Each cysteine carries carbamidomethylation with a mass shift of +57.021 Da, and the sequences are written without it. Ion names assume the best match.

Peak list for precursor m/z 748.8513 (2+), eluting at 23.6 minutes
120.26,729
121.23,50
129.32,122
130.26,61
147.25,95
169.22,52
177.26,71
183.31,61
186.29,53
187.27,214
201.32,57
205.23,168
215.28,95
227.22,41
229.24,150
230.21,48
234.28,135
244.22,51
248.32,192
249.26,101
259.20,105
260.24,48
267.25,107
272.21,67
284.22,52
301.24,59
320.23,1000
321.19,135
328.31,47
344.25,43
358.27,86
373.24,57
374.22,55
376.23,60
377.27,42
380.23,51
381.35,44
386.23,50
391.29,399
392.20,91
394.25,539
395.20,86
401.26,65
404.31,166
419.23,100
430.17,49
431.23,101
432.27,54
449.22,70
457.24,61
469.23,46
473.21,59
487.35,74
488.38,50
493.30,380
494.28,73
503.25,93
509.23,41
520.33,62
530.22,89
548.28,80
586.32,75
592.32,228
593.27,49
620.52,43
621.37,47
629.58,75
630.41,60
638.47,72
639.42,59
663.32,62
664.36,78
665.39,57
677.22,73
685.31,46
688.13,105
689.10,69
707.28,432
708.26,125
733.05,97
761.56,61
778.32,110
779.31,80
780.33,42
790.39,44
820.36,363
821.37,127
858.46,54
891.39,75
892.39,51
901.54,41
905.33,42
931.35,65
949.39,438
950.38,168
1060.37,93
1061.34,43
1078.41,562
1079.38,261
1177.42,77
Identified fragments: 147.25 y1; 234.28 y2; 394.25 y3; 493.30 y4; 592.32 y5; 707.28 y6; 820.36 y7; 949.39 y8; 1078.41 y9; 205.23 b2; 320.23 b3; 419.23 b4; 548.28 b5; 677.22 b6; 790.39 b7; 905.33 b8; 376.23 y3-18; 187.27 b2-18; 401.26 b4-18; 530.22 b5-18; 177.26 a2; 391.29 a4; 520.33 a5; 395.20 y3 isotope; 494.28 y4 isotope; 593.27 y5 isotope; 708.26 y6 isotope; 821.37 y7 isotope; 950.38 y8 isotope; 1079.38 y9 isotope
Leading candidate: FGDVEEIDVVCSK (confidence 99%)
Elemental formula: C64H101N15O24S; Calculated mass: 1495.6865 Da; Precursor mass error: +1.1 ppm; Bonds covered: 11 of 12; Protein's organism: Drosophila melanogaster; Order not shown by the fragments: F1-G2

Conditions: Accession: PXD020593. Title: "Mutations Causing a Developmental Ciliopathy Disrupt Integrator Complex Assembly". Species in the dataset: Drosophila melanogaster and Homo sapiens. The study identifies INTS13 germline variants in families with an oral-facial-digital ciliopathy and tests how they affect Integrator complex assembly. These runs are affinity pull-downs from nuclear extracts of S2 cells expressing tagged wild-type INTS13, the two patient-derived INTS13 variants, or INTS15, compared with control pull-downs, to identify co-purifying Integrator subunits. The enzyme used for digestion was trypsin. The data come from Orbitrap Fusion. Expect fragment mass errors of up to 0.5 m/z.